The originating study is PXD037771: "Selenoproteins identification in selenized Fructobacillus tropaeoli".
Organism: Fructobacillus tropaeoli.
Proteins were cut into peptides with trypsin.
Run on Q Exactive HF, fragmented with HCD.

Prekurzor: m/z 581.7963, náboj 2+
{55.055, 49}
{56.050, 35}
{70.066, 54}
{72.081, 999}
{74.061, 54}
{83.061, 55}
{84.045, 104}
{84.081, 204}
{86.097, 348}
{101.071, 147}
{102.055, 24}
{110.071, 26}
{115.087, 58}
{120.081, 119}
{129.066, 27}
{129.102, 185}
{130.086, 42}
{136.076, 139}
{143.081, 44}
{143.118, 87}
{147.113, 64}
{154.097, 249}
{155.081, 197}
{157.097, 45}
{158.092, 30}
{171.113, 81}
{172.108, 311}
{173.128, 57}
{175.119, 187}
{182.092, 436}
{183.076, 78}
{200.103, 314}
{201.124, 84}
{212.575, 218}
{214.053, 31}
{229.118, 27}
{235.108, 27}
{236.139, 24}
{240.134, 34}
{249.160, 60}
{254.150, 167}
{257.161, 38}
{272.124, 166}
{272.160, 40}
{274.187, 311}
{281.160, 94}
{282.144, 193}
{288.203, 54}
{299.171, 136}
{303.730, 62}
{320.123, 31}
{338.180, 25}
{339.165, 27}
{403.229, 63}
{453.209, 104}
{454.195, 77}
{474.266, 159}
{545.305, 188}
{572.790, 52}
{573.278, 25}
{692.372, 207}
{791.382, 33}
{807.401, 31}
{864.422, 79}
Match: QAVGDFAAEVR (prob. 0.99)
PTMs: none; Elemental formula: C50H79N15O17; Matched intensity: 70%; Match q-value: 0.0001; From protein: Large ribosomal subunit protein uL6 (rplF, A0ABN9YWA8); Protein positions: 139-149; Neutral mass: 1161.578 Da; Order taken from the database: Q1-A2
Explained peaks:
175.119 → y1
274.187 → y2
403.229 → y3
474.266 → y4
545.305 → y5
692.372 → y6
807.401 → y7
864.422 → y8
200.103 → b2
299.171 → b3
158.092 → y1-17
257.161 → y2-17
182.092 → b2-18
183.076 → b2-17
281.160 → b3-18
282.144 → b3-17
338.180 → b4-18
339.165 → b4-17
453.209 → b5-18
454.195 → b5-17
101.071 → a1
172.108 → a2
572.790 → precursor-18^2
573.278 → precursor-17^2
115.087 → AA-28 internal
129.102 → VG-28 internal
143.081 → AA internal
143.118 → AV-28 internal
157.097 → VG internal
171.113 → AV internal
201.124 → EV-28 internal
229.118 → EV internal
272.124 → VGD internal
320.123 → GDF internal
72.081 → Imm-V
84.045 → Imm-E-18
102.055 → Imm-E
120.081 → Imm-F